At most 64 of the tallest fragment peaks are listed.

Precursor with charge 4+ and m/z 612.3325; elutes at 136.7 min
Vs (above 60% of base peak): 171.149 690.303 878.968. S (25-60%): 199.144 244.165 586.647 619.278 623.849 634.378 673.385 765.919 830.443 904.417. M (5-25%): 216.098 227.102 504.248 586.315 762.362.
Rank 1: VVITNYPEGQVEQLELPRHPK 0.90
PTMs: none
Elemental formula: C110H176N30O33
Theoretical neutral mass: 2445.3016 Da
Protein match: Glutamine--tRNA ligase (glnS, Q88IU5)
Protein's organism: Pseudomonas putida
Order not fixed by the main ion series: I3-Y6, G9-Q10, E12-L16, P17-H19, P20-K21
Annotation: 171.149 is a2 | 199.144 is b2 | 216.098 is TN internal | 227.102 is PE internal | 244.165 is y2 | 586.315 is y15^3+ | 586.647 is y15^3+ iso1 | 623.849 is y10^2+ | 634.378 is y5 | 673.385 is y11^2+ | 765.919 is y13^2+ | 830.443 is y14^2+ | 878.968 is y15^2+

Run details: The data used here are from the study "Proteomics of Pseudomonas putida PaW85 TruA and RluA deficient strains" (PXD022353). Sample: Pseudomonas putida KT2440. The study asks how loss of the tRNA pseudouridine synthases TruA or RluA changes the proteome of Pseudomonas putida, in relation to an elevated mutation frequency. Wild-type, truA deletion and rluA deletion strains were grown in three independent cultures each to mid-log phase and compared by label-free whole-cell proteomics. Recorded for this sample: strain: PaW85 (KT2440 isogenic); material: whole cells; genotype: truA deletion; medium: M9 glucose + casamino acids; time: mid-log phase. The protein sample was treated with trypsin for digestion. The instrument in this experiment was LTQ Orbitrap XL.